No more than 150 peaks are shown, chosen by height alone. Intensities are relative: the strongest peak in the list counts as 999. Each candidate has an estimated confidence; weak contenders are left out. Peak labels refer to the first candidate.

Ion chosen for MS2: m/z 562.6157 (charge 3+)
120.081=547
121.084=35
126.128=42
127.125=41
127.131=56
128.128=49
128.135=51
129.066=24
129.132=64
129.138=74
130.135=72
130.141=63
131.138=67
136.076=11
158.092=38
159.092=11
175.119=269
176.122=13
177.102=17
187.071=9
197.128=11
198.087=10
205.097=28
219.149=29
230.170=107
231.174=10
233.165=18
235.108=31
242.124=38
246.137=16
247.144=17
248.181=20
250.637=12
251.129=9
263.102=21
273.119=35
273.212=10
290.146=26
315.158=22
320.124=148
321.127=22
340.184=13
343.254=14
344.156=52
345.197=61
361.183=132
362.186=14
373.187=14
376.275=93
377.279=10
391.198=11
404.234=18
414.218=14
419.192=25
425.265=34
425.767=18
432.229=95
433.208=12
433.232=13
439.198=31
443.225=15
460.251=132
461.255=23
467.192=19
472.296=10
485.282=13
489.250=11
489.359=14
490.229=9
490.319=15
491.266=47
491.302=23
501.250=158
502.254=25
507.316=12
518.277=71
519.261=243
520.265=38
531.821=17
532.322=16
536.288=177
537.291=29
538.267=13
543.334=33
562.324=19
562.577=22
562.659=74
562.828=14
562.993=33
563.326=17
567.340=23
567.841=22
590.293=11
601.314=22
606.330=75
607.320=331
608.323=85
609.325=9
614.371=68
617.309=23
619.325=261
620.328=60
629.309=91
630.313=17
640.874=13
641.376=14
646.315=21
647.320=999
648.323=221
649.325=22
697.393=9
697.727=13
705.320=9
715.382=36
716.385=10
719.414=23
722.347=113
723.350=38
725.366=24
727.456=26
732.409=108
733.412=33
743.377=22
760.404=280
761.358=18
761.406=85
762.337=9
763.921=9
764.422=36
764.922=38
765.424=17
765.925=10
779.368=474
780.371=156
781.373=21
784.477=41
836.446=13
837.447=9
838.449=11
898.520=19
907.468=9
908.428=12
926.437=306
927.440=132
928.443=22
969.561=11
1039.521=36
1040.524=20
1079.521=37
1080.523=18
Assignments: 175.119 (y1 +R); 290.146 (y2 +D); 361.183 (y3 +A); 460.251 (y4 +V); 607.320 (y5 +F); 722.347 (y6 +D); 779.368 (y7 +G); 926.437 (y8 +F); 1039.521 (y9 +I); 345.197 (b1 +[TMT6plex]-D); 432.229 (b2 +S); 519.261 (b3 +S); 647.320 (b4 +Q); 760.404 (b5 +I); 907.468 (b6 +F); 1079.521 (b8 +GD); 158.092 (y1-NH3); 273.119 (y2-NH3); 344.156 (y3-NH3); 443.225 (y4-NH3); 590.293 (y5-NH3); 705.320 (y6-NH3); 761.358 (y7-H2O); 762.337 (y7-NH3); 908.428 (y8-H2O); 414.218 (b2-H2O); 501.250 (b3-H2O); 629.309 (b4-H2O); 743.377 (b5-NH3); 404.234 (a2); 491.266 (a3); 619.325 (a4); 732.409 (a5); 177.102 (internal FG-CO); 187.071 (internal AD); 205.097 (internal FG); 219.149 (internal FV-CO); 235.108 (internal DF-CO); 247.144 (internal FV); 263.102 (internal DF); 320.124 (internal FGD); 419.192 (internal GDFV); 433.208 (internal IFGD); 467.192 (internal FGDF); 120.081 (imm. F); 230.170 (whole tag); 126.128 (tag reporter); 127.125 (tag reporter); 127.131 (tag reporter); 128.128 (tag reporter); 128.135 (tag reporter); 129.132 (tag reporter); 129.138 (tag reporter); 130.135 (tag reporter); 130.141 (tag reporter); 131.138 (tag reporter); 121.084 (imm. F isotope); 176.122 (y1 isotope); 231.174 (whole tag isotope); 321.127 (internal FGD isotope); 362.186 (y3 isotope); 433.232 (b2 isotope); 461.255 (y4 isotope); 502.254 (b3-H2O isotope); 520.265 (b3 isotope); 608.323 (y5 isotope); 609.325 (y5 2nd isotope); 620.328 (a4 isotope); 630.313 (b4-H2O isotope); 648.323 (b4 isotope); 649.325 (b4 2nd isotope); 723.350 (y6 isotope); 733.412 (a5 isotope); 761.406 (b5 isotope); 780.371 (y7 isotope); 781.373 (y7 2nd isotope); 927.440 (y8 isotope); 928.443 (y8 2nd isotope); 1040.524 (y9 isotope); 1080.523 (b8 isotope)
Interpretation: [TMT6plex]-DSSQIFGDFVADR, confident
Molecular formula: C71[13C]4H113N18[15N]O25; Monoisotopic mass: 1684.8260 Da; Precursor mass error: -0.4 ppm; Intensity explained: 81%; Source protein: GH05836p (Dmel\CG10139, Q7K5M2); Organism: Drosophila melanogaster; Observed mass: 1684.825 Da; Order taken from the database: none

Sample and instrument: The biological source of the sample is Drosophila melanogaster. Sample conditions: run type: fraction series; strain: w1118; material: thorax (skeletal muscle), male; mixed conditions: age 1 week and 8 weeks; fraction: 14. Cleaved with trypsin. Instrument and fragmentation method: Orbitrap Fusion, HCD.